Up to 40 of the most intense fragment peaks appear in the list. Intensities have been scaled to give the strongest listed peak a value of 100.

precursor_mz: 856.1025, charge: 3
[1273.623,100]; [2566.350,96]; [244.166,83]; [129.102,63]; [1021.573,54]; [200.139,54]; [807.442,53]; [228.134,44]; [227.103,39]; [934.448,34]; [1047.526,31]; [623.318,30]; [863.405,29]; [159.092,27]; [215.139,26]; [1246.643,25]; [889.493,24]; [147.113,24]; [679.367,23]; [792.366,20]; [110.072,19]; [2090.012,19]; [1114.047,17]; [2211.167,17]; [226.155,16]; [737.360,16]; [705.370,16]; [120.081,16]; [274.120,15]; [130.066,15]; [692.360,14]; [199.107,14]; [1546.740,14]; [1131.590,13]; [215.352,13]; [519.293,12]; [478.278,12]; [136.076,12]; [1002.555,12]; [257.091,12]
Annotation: 147.113 (y1 +K); 244.166 (y2 +P); 519.293 (y4 +FQ); 705.370 (y5 +W); 889.493 (y7 +AL); 1246.643 (y10 +DEI); 228.134 (b2 +NI); 478.278 (b4 +IH); 737.360 (b7 +GSD); 129.102 (y1-H2O); 226.155 (y2-H2O); 679.367 (y11-NH3^2); 200.139 (a2); 110.072 (immonium H); 120.081 (immonium F); 159.092 (immonium W)
Candidate sequences: {"NIIHGSDGPETAKDEIALWFQPK": "high"}
Formula: C116H176N30O36 | Monoisotopic mass: 2565.2864 Da | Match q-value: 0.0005 | Stretches of unproven order: N1-I2, I3-H4, G5-D7, G8-K13, D14-I16, A17-L18, F20-Q21

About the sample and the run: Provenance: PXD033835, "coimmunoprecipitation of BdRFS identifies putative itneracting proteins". The sample derives from Brachypodium distachyon. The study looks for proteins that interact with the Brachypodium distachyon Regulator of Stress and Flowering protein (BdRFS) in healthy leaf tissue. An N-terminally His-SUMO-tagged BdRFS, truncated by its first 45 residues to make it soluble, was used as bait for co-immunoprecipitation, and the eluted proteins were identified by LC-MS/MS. The sample: material: leaf; health: healthy; extract: co-immunoprecipitation eluate, in-gel trypsin digest. Digestion enzyme: trypsin. Instrument of acquisition: Q Exactive HF. Multiply charged fragments may be listed at their singly charged m/z, since the data were charge-deconvoluted.